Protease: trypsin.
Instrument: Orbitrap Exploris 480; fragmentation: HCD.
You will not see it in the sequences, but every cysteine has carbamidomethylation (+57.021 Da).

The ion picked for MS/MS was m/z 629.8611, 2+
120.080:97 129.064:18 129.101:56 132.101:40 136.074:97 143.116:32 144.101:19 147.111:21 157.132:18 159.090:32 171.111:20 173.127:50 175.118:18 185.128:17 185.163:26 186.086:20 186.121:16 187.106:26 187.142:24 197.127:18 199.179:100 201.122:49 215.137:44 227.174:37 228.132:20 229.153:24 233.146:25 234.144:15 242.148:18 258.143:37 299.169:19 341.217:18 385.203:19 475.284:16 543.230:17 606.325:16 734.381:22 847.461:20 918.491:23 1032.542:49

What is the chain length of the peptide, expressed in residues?
11 residues in total.

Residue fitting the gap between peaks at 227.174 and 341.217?
Here the gap is 114.043, a match for asparagine (N) with its residue mass of 114.043.

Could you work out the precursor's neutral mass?
The calculation (m/z − 1.00728) × 2 returns 1257.708 Da.

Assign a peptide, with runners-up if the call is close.
IINALQMLQSK
Confidence in the match: firm
Also possible: n/a

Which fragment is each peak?
199.179 [a2], 129.101 [y1-H2O], 1032.542 [y9], 227.174 [b2], 918.491 [y8], 734.381 [y6], 147.111 [y1], 847.461 [y7], 299.169 [INA internal], 341.217 [b3], 475.284 [y4], 606.325 [y5], 234.144 [y2]

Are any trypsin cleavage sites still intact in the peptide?
Missed cleavages: none.

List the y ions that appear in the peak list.
y1, y2, y4, y5, y6, y7, y8 and y9.